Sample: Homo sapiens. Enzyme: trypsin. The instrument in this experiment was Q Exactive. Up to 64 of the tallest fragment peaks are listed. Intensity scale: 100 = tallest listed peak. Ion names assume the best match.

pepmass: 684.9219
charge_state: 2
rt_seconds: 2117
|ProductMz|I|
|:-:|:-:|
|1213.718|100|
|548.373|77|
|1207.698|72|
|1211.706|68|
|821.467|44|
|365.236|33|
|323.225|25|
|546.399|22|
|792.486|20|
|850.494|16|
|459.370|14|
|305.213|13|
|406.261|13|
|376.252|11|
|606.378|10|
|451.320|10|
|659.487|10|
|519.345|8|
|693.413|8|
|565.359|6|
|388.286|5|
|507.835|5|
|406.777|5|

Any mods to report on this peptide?
Yes, namely a TMTpro tag on the N-terminus and a TMTpro tag on K7.

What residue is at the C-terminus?
It is lysine (K).

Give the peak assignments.
451.320: y1 +K(+304.21) | 548.373: y2 +P | 850.494: y5 +SSQ | 406.261: b1 +(+304.21)-T | 519.345: b2 +L | 606.378: b3 +S | 693.413: b4 +S | 821.467: b5 +Q | 305.213: whole tag

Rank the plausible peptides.
1. (+304.21)-TLSSQPK(+304.21) [99%]

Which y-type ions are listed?
y1, y2 and y5.

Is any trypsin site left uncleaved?
Count: 0.

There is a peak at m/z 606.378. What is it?
m/z 606.378: b3, the first 3 residues (TLS), charge 1+.

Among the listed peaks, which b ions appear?
b1, b2, b3, b4 and b5.